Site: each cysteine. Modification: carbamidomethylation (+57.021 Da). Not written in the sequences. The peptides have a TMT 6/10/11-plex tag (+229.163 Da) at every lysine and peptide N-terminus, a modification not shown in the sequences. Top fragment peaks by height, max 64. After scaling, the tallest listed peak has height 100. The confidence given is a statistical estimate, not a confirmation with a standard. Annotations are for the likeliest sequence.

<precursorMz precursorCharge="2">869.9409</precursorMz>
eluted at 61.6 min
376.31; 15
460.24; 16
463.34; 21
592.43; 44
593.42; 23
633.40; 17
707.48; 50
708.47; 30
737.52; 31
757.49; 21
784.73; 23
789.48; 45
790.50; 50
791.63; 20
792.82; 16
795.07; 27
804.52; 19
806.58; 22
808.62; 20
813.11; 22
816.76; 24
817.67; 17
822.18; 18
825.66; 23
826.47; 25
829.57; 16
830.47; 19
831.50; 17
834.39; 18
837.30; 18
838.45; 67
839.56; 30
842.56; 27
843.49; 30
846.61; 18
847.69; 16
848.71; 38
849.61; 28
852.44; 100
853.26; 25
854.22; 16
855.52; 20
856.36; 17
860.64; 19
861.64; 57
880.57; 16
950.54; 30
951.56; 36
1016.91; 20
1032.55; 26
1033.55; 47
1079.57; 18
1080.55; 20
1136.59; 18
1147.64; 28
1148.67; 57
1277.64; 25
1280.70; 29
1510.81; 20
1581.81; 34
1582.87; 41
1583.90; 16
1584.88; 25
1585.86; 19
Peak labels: 376.31 y1, 460.24 b2, 463.34 y2, 592.43 y3, 707.48 y4, 789.48 b5, 804.52 y5-H2O, 842.56 b6-H2O, 860.64 b6, 950.54 y7, 1032.55 b8, 1079.57 y8, 1147.64 b9
Sequence: TESLEAGDDESK
Certainty: 99%
Not ruled out: n/a
Molecular formula: C66[13C]8H121N15[15N]2O30
Precursor mass error: -0.1 ppm
Explained intensity: 20%

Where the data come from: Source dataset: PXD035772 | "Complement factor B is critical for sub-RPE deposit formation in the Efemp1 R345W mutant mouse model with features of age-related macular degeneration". The sample analysed here came from Mus musculus. Enzyme: trypsin. Mass spectrometer: Orbitrap Fusion Lumos. Fragmentation method: CID. Expect fragment mass errors of up to 0.5 m/z.